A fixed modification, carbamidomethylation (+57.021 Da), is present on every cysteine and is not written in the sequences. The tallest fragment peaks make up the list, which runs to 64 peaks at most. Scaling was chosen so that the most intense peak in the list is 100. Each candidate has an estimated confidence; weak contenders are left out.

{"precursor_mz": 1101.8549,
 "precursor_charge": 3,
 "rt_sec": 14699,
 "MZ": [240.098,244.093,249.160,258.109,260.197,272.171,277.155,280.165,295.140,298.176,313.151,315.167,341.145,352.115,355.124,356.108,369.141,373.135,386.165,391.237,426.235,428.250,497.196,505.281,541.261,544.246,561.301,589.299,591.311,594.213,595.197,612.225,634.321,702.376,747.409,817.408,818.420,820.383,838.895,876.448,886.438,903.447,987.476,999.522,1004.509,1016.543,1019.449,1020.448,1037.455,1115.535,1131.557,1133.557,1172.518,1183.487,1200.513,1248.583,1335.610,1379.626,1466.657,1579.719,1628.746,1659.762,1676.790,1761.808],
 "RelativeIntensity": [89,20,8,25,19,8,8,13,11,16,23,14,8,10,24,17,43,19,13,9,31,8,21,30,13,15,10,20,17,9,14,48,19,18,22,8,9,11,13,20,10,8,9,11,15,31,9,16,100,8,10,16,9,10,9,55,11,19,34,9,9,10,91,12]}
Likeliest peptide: (-17.03)-QQEQDPTNLYISNLPLSMDEQELENMLK (confidence 65%); (-17.03)-QQEQDPTNLYISNLPISMDEQELENMLK (confidence 30%)
The sequence fits with Ile and with Leu.
Neutral mass: 3302.543 Da
Marked peaks under the best match:
| m/z | ion |
|---|---|
| 240.098 | b2 |
| 244.093 | QD internal |
| 249.160 | LY-CO internal |
| 258.109 | QE internal |
| 260.197 | y2 |
| 277.155 | LY internal |
| 280.165 | PLS-H2O internal |
| 295.140 | PTN-H2O internal |
| 298.176 | PLS internal |
| 313.151 | PTN internal |
| 315.167 | ISN internal |
| 341.145 | a3 |
| 352.115 | b3-NH3 |
| 355.124 | EQD-H2O internal |
| 369.141 | b3 |
| 373.135 | EQD internal |
| 386.165 | QEQ internal |
| 391.237 | y3 |
| 426.235 | PTNL internal |
| 428.250 | ISNL internal |
| 497.196 | b4 |
| 505.281 | y4 |
| 544.246 | PLSMD internal |
| 589.299 | PTNLY internal |
| 594.213 | b5-H2O |
| 595.197 | b5-NH3 |
| 612.225 | b5 |
| 634.321 | y5 |
| 747.409 | y6 |
| 838.895 | y14^2+ |
| 876.448 | y7 |
| 886.438 | y15-H2O^2+ |
| 987.476 | y8-NH3 |
| 1004.509 | y8 |
| 1019.449 | b9-H2O |
| 1037.455 | b9 |
| 1115.535 | y9-H2O |
| 1133.557 | y9 |
| 1172.518 | a10 |
| 1183.487 | b10-NH3 |
| 1200.513 | b10 |
| 1248.583 | y10 |
| 1379.626 | y11 |
| 1466.657 | y12 |
| 1579.719 | y13 |
| 1659.762 | y14-NH3 |
| 1676.790 | y14 |

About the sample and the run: Species: Homo sapiens. Sample details: material: cell line; strain: JHOS2. enzyme=trypsin. Fragmentation by HCD.